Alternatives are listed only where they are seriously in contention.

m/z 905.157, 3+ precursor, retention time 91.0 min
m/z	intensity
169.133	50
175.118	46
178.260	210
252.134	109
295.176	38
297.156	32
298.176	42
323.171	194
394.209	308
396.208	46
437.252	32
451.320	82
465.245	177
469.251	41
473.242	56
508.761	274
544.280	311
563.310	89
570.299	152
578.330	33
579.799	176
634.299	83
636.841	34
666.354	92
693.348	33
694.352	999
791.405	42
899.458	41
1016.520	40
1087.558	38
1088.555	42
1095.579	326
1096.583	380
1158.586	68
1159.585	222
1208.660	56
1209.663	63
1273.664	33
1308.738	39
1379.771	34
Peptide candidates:
* [+304.2071]-NSGMPPGAAAIAVLPVTLDTPM[+15.9949]NR (confidence 90%)
PTMs: a TMTpro tag on the N-terminus and oxidation on M22; Formula: C111[13C]7H198N30[15N]2O36S2; Theoretical neutral mass: 2712.4263 Da; Cleavages seen: 10 of 23; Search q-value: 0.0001; Protein: Dihydropteridine reductase (Qdpr, Q8BVI4); Organism: Mus musculus; Neutral mass: 2712.449 Da; Residues whose order the peaks leave open: N1-G3, P6-A8, I11-V13, P15-D19, T20-N23
Fragment annotation: 175.118 -> y1 | 634.299 -> y5 | 1159.585 -> y10 | 636.841 -> y11(2+) | 563.310 -> b3 | 694.352 -> b4 | 791.405 -> b5 | 1016.520 -> b8 | 1087.558 -> b9 | 1158.586 -> b10 | 469.251 -> y4-CH4SO | 570.299 -> y5-CH4SO | 1208.660 -> y11-CH4SO | 1095.579 -> y22-H2O(2+) | 666.354 -> a4 | 899.458 -> prec-NH3(3+) | 252.134 -> PPG internal | 297.156 -> PGAA internal | 298.176 -> PVT internal | 323.171 -> PPGA internal | 394.209 -> PPGAA internal | 465.245 -> PPGAAA internal | 1088.555 -> b9 iso1 | 1209.663 -> y11-CH4SO iso1

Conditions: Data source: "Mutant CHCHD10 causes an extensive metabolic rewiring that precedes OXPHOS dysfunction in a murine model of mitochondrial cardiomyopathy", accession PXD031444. Material from Mus musculus was analysed. Sample details: material: heart. Proteins were proteolysed with trypsin. MS2 spectra: HCD, acquired on Orbitrap Fusion Lumos.